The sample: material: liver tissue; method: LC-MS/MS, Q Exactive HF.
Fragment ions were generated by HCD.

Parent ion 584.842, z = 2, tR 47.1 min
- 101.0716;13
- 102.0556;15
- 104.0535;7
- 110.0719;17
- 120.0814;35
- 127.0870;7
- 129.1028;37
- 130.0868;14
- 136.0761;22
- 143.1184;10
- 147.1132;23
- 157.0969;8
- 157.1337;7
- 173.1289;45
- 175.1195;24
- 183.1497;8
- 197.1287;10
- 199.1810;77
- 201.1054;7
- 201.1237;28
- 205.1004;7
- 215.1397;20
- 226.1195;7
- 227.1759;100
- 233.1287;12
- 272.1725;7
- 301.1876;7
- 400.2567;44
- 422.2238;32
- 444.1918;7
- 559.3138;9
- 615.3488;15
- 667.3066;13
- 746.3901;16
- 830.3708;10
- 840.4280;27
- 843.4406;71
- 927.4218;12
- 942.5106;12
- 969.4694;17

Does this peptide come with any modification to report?
No, none to report.

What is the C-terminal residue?
It is lysine (K).

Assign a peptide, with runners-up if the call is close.
  ILVPMNTPGVK - 0.99

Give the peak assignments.
imm M (104.05) | y1-H2O (129.10) | y1-NH3 (130.09) | y1 (147.11) | internal GV (157.10) | internal VP (197.13) | a2 (199.18) | b2 (227.18) | y4 (400.26) | y8++ (422.22) | internal PMNT (444.19) | y6 (615.35) | y7 (746.39) | y8 (843.44) | y9 (942.51)

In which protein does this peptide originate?
Acyl-CoA dehydrogenase family member 11 (ACAD11, Q709F0), residues 570 to 580.